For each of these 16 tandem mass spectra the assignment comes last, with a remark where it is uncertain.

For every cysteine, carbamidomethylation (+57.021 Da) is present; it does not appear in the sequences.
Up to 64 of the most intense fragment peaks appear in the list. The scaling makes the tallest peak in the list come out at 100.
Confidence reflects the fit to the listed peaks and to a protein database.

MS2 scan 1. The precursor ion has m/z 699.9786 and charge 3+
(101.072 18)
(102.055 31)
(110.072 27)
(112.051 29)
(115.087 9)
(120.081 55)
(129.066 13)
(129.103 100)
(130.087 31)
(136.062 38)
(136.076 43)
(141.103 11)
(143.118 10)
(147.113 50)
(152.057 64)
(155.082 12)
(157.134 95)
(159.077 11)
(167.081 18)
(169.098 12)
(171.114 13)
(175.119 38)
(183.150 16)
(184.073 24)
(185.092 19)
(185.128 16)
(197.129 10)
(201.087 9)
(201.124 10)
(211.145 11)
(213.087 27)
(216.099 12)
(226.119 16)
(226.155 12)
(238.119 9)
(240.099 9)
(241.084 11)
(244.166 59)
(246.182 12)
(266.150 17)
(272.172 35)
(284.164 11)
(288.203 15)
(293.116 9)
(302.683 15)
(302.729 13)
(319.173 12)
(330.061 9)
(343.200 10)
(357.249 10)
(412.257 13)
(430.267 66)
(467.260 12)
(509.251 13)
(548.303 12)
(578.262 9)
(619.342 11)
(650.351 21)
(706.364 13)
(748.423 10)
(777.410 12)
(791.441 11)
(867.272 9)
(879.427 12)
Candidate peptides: {"AIS[+79.9663]SDEFFNKGNYDPSVK": "40%", "AISS[+79.9663]DEFFNKGNYDPSVK": "40%", "AISSDEFFNKGNY[+79.9663]DPSVK": "5%"}
These differ only in where the modification sits.
Source protein: Arf GTPase-activating protein (NCU08811, Q7S8S4)
Taxon: Neurospora crassa
Peak labels for the first candidate:
- 102.055: imm E
- 120.081: imm F
- 129.103: y1-18
- 130.087: y1-17
- 136.076: imm Y
- 147.113: y1
- 157.134: a2
- 185.128: b2
- 246.182: y2
- 412.257: y4-18
- 430.267: y4
- 879.427: y8

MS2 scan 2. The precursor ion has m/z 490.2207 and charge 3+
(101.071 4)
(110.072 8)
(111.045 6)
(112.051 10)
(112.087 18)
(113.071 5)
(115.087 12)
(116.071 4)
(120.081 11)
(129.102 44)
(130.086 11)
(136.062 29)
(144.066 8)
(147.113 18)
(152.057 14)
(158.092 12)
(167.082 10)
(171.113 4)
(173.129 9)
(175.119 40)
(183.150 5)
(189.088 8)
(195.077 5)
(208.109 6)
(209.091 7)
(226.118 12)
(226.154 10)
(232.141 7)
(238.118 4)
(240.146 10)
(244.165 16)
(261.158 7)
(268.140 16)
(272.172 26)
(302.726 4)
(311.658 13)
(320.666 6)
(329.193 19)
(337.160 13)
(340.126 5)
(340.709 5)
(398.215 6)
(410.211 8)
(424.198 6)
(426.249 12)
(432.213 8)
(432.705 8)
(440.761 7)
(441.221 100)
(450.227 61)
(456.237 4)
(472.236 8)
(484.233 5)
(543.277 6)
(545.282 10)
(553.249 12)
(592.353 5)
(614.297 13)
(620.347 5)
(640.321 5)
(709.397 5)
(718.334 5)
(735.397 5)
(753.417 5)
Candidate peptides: {"RPSFGSDPTAT[+79.9663]PR": "45%", "RPSFGS[+79.9663]DPTATPR": "10%", "RPSFGSDPT[+79.9663]ATPR": "5%"}
These differ only in where the modification sits.
Peak labels for the first candidate:
- 112.087: imm R-17
- 120.081: imm F
- 158.092: y1-17
- 175.119: y1
- 272.172: y2
- 426.249: y4-98
- 545.282: b5
- 614.297: b6-18

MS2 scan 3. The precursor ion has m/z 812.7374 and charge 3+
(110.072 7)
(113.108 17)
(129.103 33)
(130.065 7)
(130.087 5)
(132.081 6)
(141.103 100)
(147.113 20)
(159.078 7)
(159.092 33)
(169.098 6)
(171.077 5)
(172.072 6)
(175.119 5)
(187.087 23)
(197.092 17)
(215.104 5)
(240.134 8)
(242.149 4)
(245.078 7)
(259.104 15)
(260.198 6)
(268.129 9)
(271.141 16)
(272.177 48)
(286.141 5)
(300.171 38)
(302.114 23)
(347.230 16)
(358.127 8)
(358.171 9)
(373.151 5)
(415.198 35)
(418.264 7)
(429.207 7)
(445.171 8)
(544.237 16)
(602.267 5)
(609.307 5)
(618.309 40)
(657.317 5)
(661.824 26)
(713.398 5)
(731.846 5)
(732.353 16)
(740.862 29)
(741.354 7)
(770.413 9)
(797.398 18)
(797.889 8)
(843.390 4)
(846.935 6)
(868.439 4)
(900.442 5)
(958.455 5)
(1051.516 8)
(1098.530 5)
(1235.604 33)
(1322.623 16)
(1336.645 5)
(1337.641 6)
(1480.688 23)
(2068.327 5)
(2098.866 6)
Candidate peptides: {"IWDASGNVIGTSPSGSHGGHTASIK": "99%"}
Intensity explained: 64%
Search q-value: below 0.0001
Source protein: Ribosome biogenesis protein ytm1 (ytm1, Q9C2I5)
Taxon: Neurospora crassa
Order not shown by the fragments: I1-W2, A4-N7, G10-T11, P13-S14, G15-H17, G19-T21
Peak labels:
- 110.072: imm H
- 129.103: y1-18
- 130.087: y1-17
- 147.113: y1
- 159.092: imm W
- 172.072: internal-GN
- 259.104: internal-SGN
- 260.198: y2
- 268.129: internal-TSP-18
- 271.141: internal-GNV
- 272.177: a2
- 286.141: internal-TSP
- 300.171: b2
- 302.114: internal-WD
- 347.230: y3
- 358.171: internal-SGNV
- 373.151: internal-WDA
- 415.198: b3
- 418.264: y4
- 609.307: y13-18(2+)
- 618.309: y13(2+)
- 661.824: y14(2+)
- 713.398: y7
- 731.846: y16-18(2+)
- 732.353: y16-17(2+)
- 740.862: y16(2+)
- 770.413: y8
- 797.398: y17(2+)
- 843.390: b8
- 846.935: y18(2+)
- 1051.516: y11
- 1235.604: y13
- 1322.623: y14
- 1480.688: y16

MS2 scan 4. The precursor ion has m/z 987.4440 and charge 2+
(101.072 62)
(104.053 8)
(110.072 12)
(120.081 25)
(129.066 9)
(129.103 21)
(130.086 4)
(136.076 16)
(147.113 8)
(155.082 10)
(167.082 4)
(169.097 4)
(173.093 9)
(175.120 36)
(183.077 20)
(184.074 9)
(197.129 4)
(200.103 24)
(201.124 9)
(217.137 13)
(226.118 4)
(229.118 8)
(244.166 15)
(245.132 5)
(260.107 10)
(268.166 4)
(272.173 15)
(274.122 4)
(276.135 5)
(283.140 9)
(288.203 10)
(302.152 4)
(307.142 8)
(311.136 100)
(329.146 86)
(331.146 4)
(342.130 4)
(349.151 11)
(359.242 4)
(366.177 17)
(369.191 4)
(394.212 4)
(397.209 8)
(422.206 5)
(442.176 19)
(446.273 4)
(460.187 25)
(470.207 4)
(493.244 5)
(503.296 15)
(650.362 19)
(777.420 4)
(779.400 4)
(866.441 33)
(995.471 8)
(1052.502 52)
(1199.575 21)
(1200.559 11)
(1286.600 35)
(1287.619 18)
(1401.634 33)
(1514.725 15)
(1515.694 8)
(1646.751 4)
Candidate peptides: {"EAQMIDSFGESEFGSAIR": "99%"}
Intensity explained: 72%
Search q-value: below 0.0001
Source protein: DNA-directed RNA polymerase subunit (NCU01638, F5HFM2)
Taxon: Neurospora crassa
Order not shown by the fragments: E1-Q3
Peak labels:
- 101.072: imm Q
- 104.053: imm M
- 120.081: imm F
- 173.093: a2
- 175.120: y1
- 183.077: b2-18
- 200.103: internal-AQ
- 201.124: internal-ID-28
- 217.137: internal-MI-28
- 229.118: internal-ID
- 245.132: internal-MI
- 260.107: internal-QM
- 288.203: y2
- 311.136: b3-18
- 329.146: b3
- 331.146: internal-AQM
- 359.242: y3
- 442.176: b4-18
- 446.273: y4
- 460.187: b4
- 503.296: y5
- 650.362: y6
- 779.400: y7
- 866.441: y8
- 995.471: y9
- 1052.502: y10
- 1199.575: y11
- 1286.600: y12
- 1401.634: y13
- 1514.725: y14

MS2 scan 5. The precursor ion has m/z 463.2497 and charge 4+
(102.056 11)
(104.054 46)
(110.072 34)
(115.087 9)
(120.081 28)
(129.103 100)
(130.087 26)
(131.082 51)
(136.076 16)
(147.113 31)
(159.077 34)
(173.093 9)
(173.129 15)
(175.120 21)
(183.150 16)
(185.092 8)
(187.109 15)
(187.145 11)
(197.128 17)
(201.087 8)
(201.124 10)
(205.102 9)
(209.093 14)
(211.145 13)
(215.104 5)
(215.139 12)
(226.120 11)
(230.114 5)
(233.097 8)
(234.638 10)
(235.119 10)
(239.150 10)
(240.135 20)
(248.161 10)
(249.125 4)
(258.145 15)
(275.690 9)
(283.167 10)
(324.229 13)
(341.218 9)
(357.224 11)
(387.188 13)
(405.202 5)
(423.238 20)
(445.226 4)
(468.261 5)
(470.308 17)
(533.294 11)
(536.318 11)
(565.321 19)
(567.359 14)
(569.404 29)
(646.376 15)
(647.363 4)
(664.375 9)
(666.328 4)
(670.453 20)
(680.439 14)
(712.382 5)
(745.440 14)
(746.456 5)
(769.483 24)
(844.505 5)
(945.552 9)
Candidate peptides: {"MNKPTTTMTVVLKEEK": "90%"}
Intensity explained: 30%
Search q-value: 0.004
Source protein: Large ribosomal subunit protein uL22m (mrpl22, Q7S5N0)
Taxon: Neurospora crassa
Order not shown by the fragments: M1-M8
Peak labels:
- 102.056: imm E
- 104.054: imm M
- 129.103: y1-18
- 130.087: y1-17
- 147.113: y1
- 258.145: y2-18
- 387.188: y3-18
- 405.202: y3
- 533.294: y4
- 646.376: y5
- 745.440: y6
- 844.505: y7
- 945.552: y8

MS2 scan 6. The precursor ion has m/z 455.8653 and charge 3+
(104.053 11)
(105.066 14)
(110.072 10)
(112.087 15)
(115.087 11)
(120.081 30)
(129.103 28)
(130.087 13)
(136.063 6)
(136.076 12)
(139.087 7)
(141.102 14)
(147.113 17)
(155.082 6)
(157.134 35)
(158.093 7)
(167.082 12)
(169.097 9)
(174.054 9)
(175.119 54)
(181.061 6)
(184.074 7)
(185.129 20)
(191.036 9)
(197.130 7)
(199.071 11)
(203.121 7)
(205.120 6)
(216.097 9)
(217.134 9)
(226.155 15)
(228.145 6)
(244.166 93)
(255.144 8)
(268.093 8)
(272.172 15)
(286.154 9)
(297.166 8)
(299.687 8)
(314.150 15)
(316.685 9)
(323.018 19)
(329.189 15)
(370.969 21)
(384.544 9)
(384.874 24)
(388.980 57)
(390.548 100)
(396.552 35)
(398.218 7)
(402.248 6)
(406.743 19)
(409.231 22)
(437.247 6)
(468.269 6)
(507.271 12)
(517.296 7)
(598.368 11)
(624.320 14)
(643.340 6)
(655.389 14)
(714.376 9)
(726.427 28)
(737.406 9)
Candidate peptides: {"RAS[+79.9663]TAS[+79.9663]FRGPR": "80%", "RAS[+79.9663]T[+79.9663]ASFRGPR": "15%"}
These differ only in where the modification sits.
Source protein: Multidrug resistance-associated protein 1 (NCU09012, Q7S0S1)
Taxon: Neurospora crassa
Peak labels for the first candidate:
- 112.087: imm R-17
- 120.081: imm F
- 158.093: y1-17
- 175.119: y1
- 228.145: b2
- 255.144: y2-17
- 272.172: y2
- 297.166: b3-98
- 316.685: y5(2+)
- 398.218: b4-98
- 468.269: y4-17

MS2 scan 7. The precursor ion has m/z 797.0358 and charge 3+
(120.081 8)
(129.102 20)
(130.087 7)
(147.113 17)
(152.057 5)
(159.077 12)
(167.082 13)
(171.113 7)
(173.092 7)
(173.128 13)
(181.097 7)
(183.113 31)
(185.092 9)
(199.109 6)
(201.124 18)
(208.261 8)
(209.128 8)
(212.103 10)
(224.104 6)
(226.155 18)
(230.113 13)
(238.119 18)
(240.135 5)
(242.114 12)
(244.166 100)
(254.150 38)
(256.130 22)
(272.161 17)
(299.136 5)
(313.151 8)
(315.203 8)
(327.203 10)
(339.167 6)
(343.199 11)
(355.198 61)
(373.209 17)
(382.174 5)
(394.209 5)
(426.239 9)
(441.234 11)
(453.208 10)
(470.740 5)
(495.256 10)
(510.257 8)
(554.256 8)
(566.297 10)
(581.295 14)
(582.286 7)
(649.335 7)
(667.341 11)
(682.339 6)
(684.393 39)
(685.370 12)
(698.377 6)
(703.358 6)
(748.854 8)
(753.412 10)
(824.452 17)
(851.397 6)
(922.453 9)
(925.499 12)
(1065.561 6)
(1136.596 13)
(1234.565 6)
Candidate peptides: {"LSAASTATPSAVAS[+79.9663]ATAS[+79.9663]PTLEPK": "75%", "LSAASTATPS[+79.9663]AVASATAS[+79.9663]PTLEPK": "15%", "LSAASTAT[+79.9663]PSAVASATAS[+79.9663]PTLEPK": "5%"}
These differ only in where the modification sits.
Source protein: Glycogenin (gnn, V5ILS6)
Taxon: Neurospora crassa
Peak labels for the first candidate:
- 129.102: y1-18
- 130.087: y1-17
- 147.113: y1
- 159.077: internal-SA
- 167.082: internal-PS-18
- 171.113: internal-AV
- 173.092: internal-TA
- 173.128: a2
- 181.097: internal-TP-18
- 183.113: b2-18
- 185.092: internal-PS
- 199.109: internal-TP
- 201.124: b2
- 212.103: internal-SAA-18
- 226.155: y2-18
- 230.113: internal-SAA
- 238.119: internal-PSA-18
- 244.166: y2
- 254.150: b3-18
- 256.130: internal-PSA
- 272.161: b3
- 315.203: a4
- 343.199: b4
- 355.198: y3-18
- 373.209: y3
- 426.239: internal-PSAVA
- 441.234: internal-PTLE
- 453.208: y8-17(2+)
- 684.393: y6
- 703.358: b8
- 753.412: y7-98
- 824.452: y8-98
- 851.397: y7
- 925.499: y9-98
- 1234.565: y12-98

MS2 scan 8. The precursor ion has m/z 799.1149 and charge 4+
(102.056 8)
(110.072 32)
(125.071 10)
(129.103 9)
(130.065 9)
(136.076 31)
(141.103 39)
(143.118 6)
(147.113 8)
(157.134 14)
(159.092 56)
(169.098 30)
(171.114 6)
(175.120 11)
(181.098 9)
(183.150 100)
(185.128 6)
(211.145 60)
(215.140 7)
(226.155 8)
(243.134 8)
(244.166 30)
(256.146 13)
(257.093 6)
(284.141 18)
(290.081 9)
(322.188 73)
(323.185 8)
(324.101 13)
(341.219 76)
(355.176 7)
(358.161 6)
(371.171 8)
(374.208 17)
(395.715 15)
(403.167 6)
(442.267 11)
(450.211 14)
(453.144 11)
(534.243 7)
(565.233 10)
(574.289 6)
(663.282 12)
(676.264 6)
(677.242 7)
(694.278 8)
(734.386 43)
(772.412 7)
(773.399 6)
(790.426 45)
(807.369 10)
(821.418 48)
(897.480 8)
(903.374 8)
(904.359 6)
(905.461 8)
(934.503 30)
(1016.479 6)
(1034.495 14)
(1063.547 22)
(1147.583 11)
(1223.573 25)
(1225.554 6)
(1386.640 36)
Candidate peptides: {"APWSMDDNLVHCSYEAGILEDPNHTPPK": "90%"}
Intensity explained: 42%
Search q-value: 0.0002
Source protein: Argininosuccinate synthase (arg-1, V5IPG7)
Taxon: Neurospora crassa
Order not shown by the fragments: A1-P2, S4-E15, A16-I18, P22-H24
Peak labels:
- 102.056: imm E
- 110.072: imm H
- 129.103: y1-18
- 136.076: imm Y
- 141.103: a2
- 147.113: y1
- 159.092: imm W
- 169.098: b2
- 171.114: y3(2+)
- 226.155: y2-18
- 244.166: y2
- 341.219: y3
- 355.176: b3
- 358.161: internal-LED
- 371.171: internal-PWS
- 395.715: y7(2+)
- 442.267: y4
- 450.211: internal-PNHT
- 574.289: y10(2+)
- 772.412: y7-18
- 773.399: y7-17
- 790.426: y7
- 903.374: b15(2+)
- 905.461: y8
- 1016.479: y9-18
- 1034.495: y9
- 1147.583: y10

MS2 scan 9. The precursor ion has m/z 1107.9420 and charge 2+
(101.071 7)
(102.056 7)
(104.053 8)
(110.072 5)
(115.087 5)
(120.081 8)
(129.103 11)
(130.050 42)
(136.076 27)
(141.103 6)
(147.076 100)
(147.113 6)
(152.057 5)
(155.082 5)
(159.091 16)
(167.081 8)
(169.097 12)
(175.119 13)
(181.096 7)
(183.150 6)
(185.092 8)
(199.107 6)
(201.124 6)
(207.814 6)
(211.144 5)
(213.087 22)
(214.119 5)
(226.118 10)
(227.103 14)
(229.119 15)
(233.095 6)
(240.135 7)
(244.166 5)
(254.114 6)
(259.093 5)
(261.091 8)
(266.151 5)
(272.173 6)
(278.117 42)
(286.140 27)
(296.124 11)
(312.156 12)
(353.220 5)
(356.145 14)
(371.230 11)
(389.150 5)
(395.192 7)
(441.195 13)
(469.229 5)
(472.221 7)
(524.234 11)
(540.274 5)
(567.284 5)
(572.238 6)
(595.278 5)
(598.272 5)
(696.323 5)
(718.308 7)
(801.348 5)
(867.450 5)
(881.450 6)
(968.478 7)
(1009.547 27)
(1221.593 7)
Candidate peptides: {"LDGLWGDEEETAT[+79.9663]PDVEMQ": "85%"}
Intensity explained: 52%
Source protein: GTP-binding protein (NCU03066, Q7SCS5)
Taxon: Neurospora crassa
Order not shown by the fragments: L1-D2, L4-T13, P14-E17
Peak labels:
- 101.071: imm Q
- 102.056: imm E
- 104.053: imm M
- 130.050: y1-17
- 147.076: y1
- 159.091: imm W
- 185.092: internal-PD-28
- 201.124: a2
- 213.087: internal-PD
- 229.119: b2
- 259.093: internal-EE
- 261.091: y2-17
- 278.117: y2
- 286.140: b3
- 312.156: internal-PDV
- 389.150: y3-18
- 441.195: internal-PDVE
- 472.221: internal-DGLW
- 572.238: internal-PDVEM
- 718.308: y6
- 801.348: y7-98

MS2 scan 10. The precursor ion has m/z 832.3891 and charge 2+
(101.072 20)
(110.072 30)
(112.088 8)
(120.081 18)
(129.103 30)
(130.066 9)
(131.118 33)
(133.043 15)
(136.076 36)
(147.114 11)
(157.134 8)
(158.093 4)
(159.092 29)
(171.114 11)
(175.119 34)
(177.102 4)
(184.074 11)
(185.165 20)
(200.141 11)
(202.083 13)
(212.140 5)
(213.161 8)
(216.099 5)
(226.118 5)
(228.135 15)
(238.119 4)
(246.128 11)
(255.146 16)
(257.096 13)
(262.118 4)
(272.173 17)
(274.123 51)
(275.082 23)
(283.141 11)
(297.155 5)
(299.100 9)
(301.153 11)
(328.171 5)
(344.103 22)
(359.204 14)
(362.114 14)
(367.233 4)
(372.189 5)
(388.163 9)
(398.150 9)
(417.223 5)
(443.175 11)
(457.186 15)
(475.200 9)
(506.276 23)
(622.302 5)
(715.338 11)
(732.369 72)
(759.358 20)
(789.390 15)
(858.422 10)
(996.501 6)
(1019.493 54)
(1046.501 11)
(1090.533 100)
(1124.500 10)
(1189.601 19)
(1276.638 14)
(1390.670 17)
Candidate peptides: {"LCNSVAWTPEFSPR": "90%"}
Intensity explained: 62%
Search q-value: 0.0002
Source protein: tRNA-dihydrouridine(47) synthase [NAD(P)(+)] (dus-3, Q7SG01)
Taxon: Neurospora crassa
Order not shown by the fragments: L1-C2, W7-T8, P9-E10
Peak labels:
- 112.088: imm R-17
- 120.081: imm F
- 133.043: imm C(cam)
- 158.093: y1-17
- 159.092: imm W
- 171.114: internal-VA
- 175.119: y1
- 202.083: internal-NS
- 246.128: a2
- 255.146: y2-17
- 272.173: y2
- 274.123: b2
- 275.082: internal-CN
- 283.141: internal-NSV-18
- 301.153: internal-NSV
- 344.103: internal-CNS-18
- 359.204: y3
- 362.114: internal-CNS
- 372.189: internal-NSVA
- 388.163: b3
- 457.186: b4-18
- 475.200: b4
- 506.276: y4
- 715.338: y6-17
- 732.369: y6
- 1019.493: y8
- 1090.533: y9
- 1189.601: y10
- 1276.638: y11
- 1390.670: y12

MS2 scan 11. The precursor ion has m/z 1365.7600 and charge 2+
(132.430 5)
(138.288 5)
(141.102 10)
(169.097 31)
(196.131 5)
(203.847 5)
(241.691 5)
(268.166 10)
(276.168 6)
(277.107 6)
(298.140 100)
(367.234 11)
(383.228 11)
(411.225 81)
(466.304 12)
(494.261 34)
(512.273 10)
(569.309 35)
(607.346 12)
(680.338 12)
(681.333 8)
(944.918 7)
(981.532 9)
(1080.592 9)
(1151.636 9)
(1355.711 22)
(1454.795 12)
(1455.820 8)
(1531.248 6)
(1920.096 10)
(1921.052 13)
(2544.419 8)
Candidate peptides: {"TIPAELWPLGVVVGFAVSAAIYSITR": "90%"}
Intensity explained: 68%
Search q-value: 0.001
Source protein: NADH-ubiquinone reductase complex 1 MLRQ subunit (NCU06740, Q1K8U3)
Taxon: Neurospora crassa
Order not shown by the fragments: T1-A4, L6-W7, P8-V12, G14-F15, S18-I24, T25-R26
Peak labels:
- 268.166: internal-PLG
- 276.168: y2
- 298.140: internal-PAE
- 367.234: internal-PLGV
- 383.228: b4
- 411.225: internal-IPAE
- 466.304: internal-PLGVV
- 494.261: b5-18
- 512.273: b5
- 607.346: b6-18
- 981.532: y9
- 1080.592: y10
- 1151.636: y11
- 1355.711: y13
- 1454.795: y14
- 1920.096: y19

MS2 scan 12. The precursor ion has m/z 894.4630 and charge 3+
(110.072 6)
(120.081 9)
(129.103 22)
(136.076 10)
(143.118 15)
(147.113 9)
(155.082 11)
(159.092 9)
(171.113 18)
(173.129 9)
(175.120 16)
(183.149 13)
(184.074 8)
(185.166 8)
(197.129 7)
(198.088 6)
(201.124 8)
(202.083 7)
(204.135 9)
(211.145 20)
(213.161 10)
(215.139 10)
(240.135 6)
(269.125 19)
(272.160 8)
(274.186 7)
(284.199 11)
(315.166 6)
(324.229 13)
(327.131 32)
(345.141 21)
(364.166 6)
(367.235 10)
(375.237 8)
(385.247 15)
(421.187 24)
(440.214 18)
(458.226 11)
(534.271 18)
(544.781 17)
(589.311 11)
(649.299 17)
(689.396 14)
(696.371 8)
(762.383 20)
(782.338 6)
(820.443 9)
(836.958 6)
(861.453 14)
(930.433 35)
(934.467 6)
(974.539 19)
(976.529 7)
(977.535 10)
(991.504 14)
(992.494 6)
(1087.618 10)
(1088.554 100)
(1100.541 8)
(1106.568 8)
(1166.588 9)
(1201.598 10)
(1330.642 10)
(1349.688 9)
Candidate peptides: {"LGLTPNTNSPGNISNLPGNMSNLSLR": "90%"}
Intensity explained: 36%
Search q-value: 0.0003
Source protein: non-specific serine/threonine protein kinase (vel, Q7RYQ4)
Taxon: Neurospora crassa
Order not shown by the fragments: L1-G2, N6-N12, I13-L16, G18-N19, S21-L23, S24-L25
Peak labels:
- 143.118: a2
- 171.113: b2
- 175.120: y1
- 269.125: internal-PGN
- 272.160: internal-GLT
- 284.199: b3
- 315.166: internal-NIS
- 367.235: b4-18
- 375.237: y3
- 385.247: b4
- 544.781: y10(2+)
- 689.396: y6
- 820.443: y7
- 991.504: y9
- 1088.554: y10
- 1100.541: y21(2+)
- 1166.588: b12
- 1349.688: b14-17

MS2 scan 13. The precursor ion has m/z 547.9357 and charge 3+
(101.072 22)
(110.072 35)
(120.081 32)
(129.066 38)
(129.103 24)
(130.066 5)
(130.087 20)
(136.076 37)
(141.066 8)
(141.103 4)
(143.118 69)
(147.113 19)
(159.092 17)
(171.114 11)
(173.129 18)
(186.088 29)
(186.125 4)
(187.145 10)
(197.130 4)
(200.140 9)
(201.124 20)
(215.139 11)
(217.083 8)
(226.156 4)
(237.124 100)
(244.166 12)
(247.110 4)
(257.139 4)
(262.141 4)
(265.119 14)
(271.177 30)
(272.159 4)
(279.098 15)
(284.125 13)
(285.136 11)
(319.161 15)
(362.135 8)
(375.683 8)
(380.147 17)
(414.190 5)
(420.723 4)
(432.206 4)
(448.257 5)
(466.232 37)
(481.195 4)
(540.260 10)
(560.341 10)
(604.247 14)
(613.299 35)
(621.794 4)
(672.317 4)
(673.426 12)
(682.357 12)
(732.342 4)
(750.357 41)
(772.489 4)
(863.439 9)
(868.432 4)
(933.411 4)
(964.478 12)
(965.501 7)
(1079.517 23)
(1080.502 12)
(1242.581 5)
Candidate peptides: {"AGGITYDTIHFFGDK": "99%"}
Intensity explained: 75%
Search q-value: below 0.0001
Source protein: Phosphomannomutase (sec53, Q7SCR9)
Taxon: Neurospora crassa
Order not shown by the fragments: A1-G2, D7-T8
Peak labels:
- 101.072: a2
- 110.072: imm H
- 120.081: imm F
- 129.066: b2
- 129.103: y1-18
- 130.087: y1-17
- 136.076: imm Y
- 143.118: internal-GI-28
- 147.113: y1
- 171.114: internal-GI
- 186.088: b3
- 187.145: internal-IT-28
- 197.130: internal-IT-18
- 215.139: internal-IT
- 217.083: internal-DT
- 237.124: internal-TY-28
- 247.110: internal-TY-18
- 257.139: internal-HF-28
- 262.141: y2
- 265.119: internal-TY
- 272.159: internal-GIT
- 279.098: internal-YD
- 285.136: internal-HF
- 319.161: y3
- 362.135: internal-TYD-18
- 375.683: y6(2+)
- 380.147: internal-TYD
- 432.206: internal-HFF
- 466.232: y4
- 481.195: internal-TYDT
- 540.260: y9(2+)
- 613.299: y5
- 621.794: y10(2+)
- 672.317: y11(2+)
- 732.342: y6-18
- 750.357: y6
- 863.439: y7
- 1079.517: y9
- 1242.581: y10

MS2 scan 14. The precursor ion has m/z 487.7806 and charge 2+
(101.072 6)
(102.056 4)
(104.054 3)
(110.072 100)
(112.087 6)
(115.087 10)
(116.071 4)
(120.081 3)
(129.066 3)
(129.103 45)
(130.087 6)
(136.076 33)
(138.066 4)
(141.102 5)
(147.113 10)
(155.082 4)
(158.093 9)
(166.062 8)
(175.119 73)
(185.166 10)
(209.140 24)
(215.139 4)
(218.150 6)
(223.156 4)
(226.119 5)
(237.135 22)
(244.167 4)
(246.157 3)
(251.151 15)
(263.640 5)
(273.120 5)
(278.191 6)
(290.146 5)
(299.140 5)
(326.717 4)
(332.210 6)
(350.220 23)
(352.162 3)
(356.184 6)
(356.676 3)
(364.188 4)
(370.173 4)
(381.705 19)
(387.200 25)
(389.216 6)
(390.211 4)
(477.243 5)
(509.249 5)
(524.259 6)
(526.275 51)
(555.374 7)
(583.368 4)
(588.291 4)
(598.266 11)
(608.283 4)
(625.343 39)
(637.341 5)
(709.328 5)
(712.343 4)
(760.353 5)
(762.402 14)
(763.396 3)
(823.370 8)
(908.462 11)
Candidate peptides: {"VLHVHVDR": "99%"}
Intensity explained: 59%
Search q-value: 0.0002
Source protein: DnaJ family protein (NCU07414, Q7S1F9)
Taxon: Neurospora crassa
Order not shown by the fragments: V1-L2
Peak labels:
- 110.072: imm H
- 112.087: imm R-17
- 158.093: y1-17
- 175.119: y1
- 185.166: a2
- 209.140: internal-HV-28
- 223.156: internal-LH-28
- 237.135: internal-HV
- 251.151: internal-LH
- 263.640: y4(2+)
- 273.120: y2-17
- 290.146: y2
- 332.210: b3-18
- 350.220: b3
- 352.162: internal-HVD
- 381.705: y6(2+)
- 389.216: y3
- 509.249: y4-17
- 526.275: y4
- 625.343: y5
- 762.402: y6

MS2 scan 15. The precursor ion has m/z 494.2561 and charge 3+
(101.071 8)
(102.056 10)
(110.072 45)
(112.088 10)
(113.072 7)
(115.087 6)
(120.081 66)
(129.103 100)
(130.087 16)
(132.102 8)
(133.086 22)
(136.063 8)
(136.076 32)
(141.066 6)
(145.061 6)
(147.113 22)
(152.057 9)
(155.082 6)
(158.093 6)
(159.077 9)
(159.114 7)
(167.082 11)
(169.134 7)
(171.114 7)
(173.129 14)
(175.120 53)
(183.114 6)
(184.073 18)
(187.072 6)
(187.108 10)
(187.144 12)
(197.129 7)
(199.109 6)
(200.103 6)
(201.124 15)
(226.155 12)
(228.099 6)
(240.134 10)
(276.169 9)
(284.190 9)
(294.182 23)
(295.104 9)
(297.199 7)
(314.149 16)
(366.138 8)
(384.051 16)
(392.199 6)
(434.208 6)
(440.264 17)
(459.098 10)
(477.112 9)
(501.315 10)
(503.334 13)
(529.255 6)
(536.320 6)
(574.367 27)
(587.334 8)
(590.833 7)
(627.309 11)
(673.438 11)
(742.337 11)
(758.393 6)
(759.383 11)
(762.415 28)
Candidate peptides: {"QS[+79.9663]NAIDVVASLKR": "90%"}
Intensity explained: 15%
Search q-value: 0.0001
Source protein: Serine/threonine-protein kinase ste20 (stk-4, Q7RZD3)
Taxon: Neurospora crassa
Order not shown by the fragments: Q1-N3, A4-V7, S10-K12
Peak labels:
- 101.071: a1
- 112.088: imm R-17
- 158.093: y1-17
- 175.120: y1
- 503.334: y4
- 536.320: y10(2+)
- 574.367: y5
- 673.438: y6

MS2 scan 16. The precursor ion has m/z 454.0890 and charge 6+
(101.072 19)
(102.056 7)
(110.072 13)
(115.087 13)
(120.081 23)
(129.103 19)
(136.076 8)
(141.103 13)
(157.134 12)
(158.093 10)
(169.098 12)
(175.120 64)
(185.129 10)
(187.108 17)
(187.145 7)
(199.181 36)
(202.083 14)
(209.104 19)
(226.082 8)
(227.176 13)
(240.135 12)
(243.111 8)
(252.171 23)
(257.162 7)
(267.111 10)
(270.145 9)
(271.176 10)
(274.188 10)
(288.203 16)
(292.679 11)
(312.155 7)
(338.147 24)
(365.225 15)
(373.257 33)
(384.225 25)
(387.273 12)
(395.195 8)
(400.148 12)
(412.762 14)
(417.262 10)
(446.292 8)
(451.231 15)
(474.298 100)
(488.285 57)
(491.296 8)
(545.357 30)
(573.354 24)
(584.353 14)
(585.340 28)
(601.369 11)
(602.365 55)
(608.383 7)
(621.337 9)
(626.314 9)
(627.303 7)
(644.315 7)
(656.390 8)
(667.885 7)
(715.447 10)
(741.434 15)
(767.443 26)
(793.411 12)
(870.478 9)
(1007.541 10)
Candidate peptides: {"AHELIGVNQAPAALTLLHEHITSKR": "90%"}
Intensity explained: 21%
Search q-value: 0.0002
Source protein: Eukaryotic translation initiation factor 3 subunit A (eif3a, Q7RWT1)
Taxon: Neurospora crassa
Order not shown by the fragments: A1-H2, I5-G6, V7-L14, T15-L17, H20-I21, T22-K24
Peak labels:
- 101.072: imm Q
- 102.056: imm E
- 110.072: imm H
- 158.093: y1-17
- 175.120: y1
- 209.104: b2
- 338.147: b3
- 451.231: b4
- 491.296: y4
- 621.337: b6
- 667.885: y11(2+)
- 741.434: y6
- 870.478: y7
- 1007.541: y8

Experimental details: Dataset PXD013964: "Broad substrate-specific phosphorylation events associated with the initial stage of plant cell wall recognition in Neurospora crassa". In terms of species, the sample is from Neurospora crassa. The proteins had been digested by trypsin. Instrument = Q Exactive.